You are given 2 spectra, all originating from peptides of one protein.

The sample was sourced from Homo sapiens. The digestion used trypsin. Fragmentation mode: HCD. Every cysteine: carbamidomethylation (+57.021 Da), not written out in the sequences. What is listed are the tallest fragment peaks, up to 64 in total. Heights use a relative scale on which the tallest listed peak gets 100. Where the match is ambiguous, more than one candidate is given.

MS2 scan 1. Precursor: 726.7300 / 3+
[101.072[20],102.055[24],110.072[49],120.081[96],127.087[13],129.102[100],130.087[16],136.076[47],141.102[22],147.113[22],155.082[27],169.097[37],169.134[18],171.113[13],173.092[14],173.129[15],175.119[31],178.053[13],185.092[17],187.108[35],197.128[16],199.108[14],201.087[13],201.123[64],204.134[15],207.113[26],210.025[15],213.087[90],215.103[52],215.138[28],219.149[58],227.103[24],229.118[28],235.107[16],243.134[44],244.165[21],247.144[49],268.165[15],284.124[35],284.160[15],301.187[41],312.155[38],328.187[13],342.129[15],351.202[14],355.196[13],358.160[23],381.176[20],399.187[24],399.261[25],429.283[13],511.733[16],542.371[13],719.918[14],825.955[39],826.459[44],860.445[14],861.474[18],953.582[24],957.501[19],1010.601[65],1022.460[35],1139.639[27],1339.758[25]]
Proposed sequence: VDIEAPDVSLEGPEGKLKGPK (confidence 99%)
Ion assignments:
[101.072[20] unknown,102.055[24] immonium E,110.072[49] unknown,120.081[96] unknown,127.087[13] unknown,129.102[100] y1-H2O,130.087[16] y1-NH3,136.076[47] unknown,141.102[22] unknown,147.113[22] y1,155.082[27] unknown,169.097[37] unknown,169.134[18] unknown,171.113[13] unknown,173.092[14] unknown,173.129[15] unknown,175.119[31] unknown,178.053[13] unknown,185.092[17] unknown,187.108[35] a2,197.128[16] unknown,199.108[14] unknown,201.087[13] unknown,201.123[64] unknown,204.134[15] unknown,207.113[26] unknown,210.025[15] unknown,213.087[90] unknown,215.103[52] b2,215.138[28] unknown,219.149[58] unknown,227.103[24] unknown,229.118[28] unknown,235.107[16] unknown,243.134[44] unknown,244.165[21] y2,247.144[49] unknown,268.165[15] unknown,284.124[35] int(APD),284.160[15] y3-NH3,301.187[41] y3,312.155[38] int(PDV),328.187[13] b3,342.129[15] unknown,351.202[14] unknown,355.196[13] unknown,358.160[23] int(DIE),381.176[20] unknown,399.187[24] int(PDVS),399.261[25] unknown,429.283[13] y4,511.733[16] unknown,542.371[13] y5,719.918[14] y14(2+),825.955[39] y16(2+),826.459[44] y16(2+) M+1,860.445[14] unknown,861.474[18] y17(2+),953.582[24] y9,957.501[19] unknown,1010.601[65] y10,1022.460[35] unknown,1139.639[27] y11,1339.758[25] y13]

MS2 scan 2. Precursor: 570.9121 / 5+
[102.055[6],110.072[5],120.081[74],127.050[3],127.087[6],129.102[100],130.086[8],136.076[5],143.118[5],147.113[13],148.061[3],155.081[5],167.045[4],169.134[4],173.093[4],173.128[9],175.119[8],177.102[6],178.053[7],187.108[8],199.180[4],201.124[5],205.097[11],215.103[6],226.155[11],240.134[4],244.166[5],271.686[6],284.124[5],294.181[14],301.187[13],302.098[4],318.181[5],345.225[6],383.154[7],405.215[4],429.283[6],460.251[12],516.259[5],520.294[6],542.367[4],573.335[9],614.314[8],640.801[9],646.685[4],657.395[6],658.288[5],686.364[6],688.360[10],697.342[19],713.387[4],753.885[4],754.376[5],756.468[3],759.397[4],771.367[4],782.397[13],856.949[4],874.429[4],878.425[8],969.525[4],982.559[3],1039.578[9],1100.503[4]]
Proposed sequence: VKGDVDVSLPKMEGDLKGPEVDIKGPK (confidence 99%)
Ion assignments:
[102.055[6] immonium E,110.072[5] unknown,120.081[74] unknown,127.050[3] unknown,127.087[6] unknown,129.102[100] y1-H2O,130.086[8] y1-NH3,136.076[5] unknown,143.118[5] unknown,147.113[13] y1,148.061[3] unknown,155.081[5] unknown,167.045[4] unknown,169.134[4] unknown,173.093[4] unknown,173.128[9] unknown,175.119[8] unknown,177.102[6] unknown,178.053[7] unknown,187.108[8] unknown,199.180[4] unknown,201.124[5] unknown,205.097[11] unknown,215.103[6] unknown,226.155[11] y2-H2O,240.134[4] unknown,244.166[5] y2,271.686[6] y5(2+),284.124[5] int(GPE),294.181[14] unknown,301.187[13] y3,302.098[4] int(EGD),318.181[5] unknown,345.225[6] unknown,383.154[7] unknown,405.215[4] unknown,429.283[6] y4,460.251[12] unknown,516.259[5] unknown,520.294[6] y10(2+),542.367[4] y5,573.335[9] unknown,614.314[8] b6,640.801[9] unknown,646.685[4] y18(3+),657.395[6] y6,658.288[5] int(PKMEGD),686.364[6] unknown,688.360[10] unknown,697.342[19] unknown,713.387[4] b7,753.885[4] unknown,754.376[5] unknown,756.468[3] y7,759.397[4] unknown,771.367[4] unknown,782.397[13] unknown,856.949[4] y16(2+),874.429[4] unknown,878.425[8] unknown,969.525[4] y18(2+),982.559[3] y9,1039.578[9] y10,1100.503[4] unknown]

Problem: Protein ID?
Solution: Neuroblast differentiation-associated protein AHNAK (AHNAK, Q09666).